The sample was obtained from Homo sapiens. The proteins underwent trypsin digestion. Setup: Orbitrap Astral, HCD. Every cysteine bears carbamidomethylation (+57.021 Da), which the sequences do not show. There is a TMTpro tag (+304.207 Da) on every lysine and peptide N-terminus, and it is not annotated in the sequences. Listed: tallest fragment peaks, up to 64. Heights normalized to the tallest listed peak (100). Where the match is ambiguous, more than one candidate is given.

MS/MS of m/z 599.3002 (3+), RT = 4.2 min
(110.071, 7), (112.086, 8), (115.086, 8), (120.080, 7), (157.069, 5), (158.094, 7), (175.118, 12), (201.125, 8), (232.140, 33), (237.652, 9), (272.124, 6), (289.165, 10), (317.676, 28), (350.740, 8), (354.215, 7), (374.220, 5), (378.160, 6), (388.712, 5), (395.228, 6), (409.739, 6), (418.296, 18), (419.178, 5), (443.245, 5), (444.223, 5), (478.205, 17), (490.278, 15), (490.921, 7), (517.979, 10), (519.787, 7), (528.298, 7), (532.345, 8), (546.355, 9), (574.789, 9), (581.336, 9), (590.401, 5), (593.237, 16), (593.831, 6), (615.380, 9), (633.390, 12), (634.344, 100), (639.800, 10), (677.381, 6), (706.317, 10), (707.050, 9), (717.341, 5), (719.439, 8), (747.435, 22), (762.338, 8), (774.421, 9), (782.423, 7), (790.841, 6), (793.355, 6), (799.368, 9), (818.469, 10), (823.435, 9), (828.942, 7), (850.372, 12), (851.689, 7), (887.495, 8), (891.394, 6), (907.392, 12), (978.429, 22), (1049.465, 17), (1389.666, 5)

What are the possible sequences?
{"SQGGLAAGGSLDMN[Deamidated]GR": "secure"}

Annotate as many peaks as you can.
112.086  immonium R-17
158.094  y1-17
175.118  y1
201.125  int. SL
232.140  y2
478.205  y4
593.237  y5
634.344  b4
706.317  y6
719.439  a5
747.435  b5
793.355  y7
818.469  b6
850.372  y8
907.392  y9
978.429  y10
1049.465  y11

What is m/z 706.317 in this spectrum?
The peak at m/z 706.317 comes from y6, that is, the last 6 residues (LDMNGR), charge 1+.